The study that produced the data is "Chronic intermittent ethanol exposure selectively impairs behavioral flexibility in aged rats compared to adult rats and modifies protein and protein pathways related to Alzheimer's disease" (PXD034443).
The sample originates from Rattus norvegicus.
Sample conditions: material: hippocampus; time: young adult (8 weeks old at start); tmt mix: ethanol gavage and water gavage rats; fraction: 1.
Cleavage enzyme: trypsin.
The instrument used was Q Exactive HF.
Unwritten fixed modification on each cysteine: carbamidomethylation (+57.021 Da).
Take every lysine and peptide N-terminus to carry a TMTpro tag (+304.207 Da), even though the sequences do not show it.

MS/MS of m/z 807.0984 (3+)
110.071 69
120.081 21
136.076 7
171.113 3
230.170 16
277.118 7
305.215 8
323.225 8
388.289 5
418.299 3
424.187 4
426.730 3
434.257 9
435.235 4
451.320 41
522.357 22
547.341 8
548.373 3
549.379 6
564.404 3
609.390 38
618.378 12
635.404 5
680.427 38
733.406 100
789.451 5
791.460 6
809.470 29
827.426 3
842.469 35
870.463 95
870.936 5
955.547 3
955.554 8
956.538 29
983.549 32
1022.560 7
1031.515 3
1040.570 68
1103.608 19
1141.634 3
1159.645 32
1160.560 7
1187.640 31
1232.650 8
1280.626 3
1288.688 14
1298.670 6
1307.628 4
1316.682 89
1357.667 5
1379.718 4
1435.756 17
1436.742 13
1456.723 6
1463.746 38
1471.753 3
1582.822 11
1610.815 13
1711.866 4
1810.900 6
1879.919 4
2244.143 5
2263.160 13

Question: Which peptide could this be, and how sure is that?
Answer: Q(+0.98)LADHLGFEFFEASAK
Estimated confidence: secure, 99%

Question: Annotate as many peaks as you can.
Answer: 110.07 (H immonium), 120.08 (F immonium), 171.11 (internal-LG), 277.12 (internal-FE), 305.22 (intact tag), 424.19 (internal-FEF), 426.73 (b(5)-H2O^2), 434.26 (b(1)), 451.32 (y(1)), 522.36 (y(2)), 547.34 (b(2)), 609.39 (y(3)), 618.38 (b(3)), 680.43 (y(4)), 733.41 (b(4)), 791.46 (y(5)-H2O), 809.47 (y(5)), 842.47 (a(5)), 870.46 (b(5)), 955.55 (a(6)), 956.54 (y(6)), 983.55 (b(6)), 1022.56 (b(7)-H2O), 1040.57 (b(7)), 1103.61 (y(7)), 1159.65 (a(8)), 1187.64 (b(8)), 1232.65 (y(8)), 1288.69 (a(9)), 1298.67 (b(9)-H2O), 1316.68 (b(9)), 1379.72 (y(9)), 1435.76 (a(10)), 1436.74 (y(10)), 1463.75 (b(10)), 1582.82 (a(11)), 1610.82 (b(11)), 1810.90 (b(13)), 1879.92 (b(14)-H2O)

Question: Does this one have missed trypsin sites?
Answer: Count: 0.

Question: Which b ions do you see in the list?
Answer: b1, b2, b3, b4, b5, b6, b7, b8, b9, b10, b11 and b13.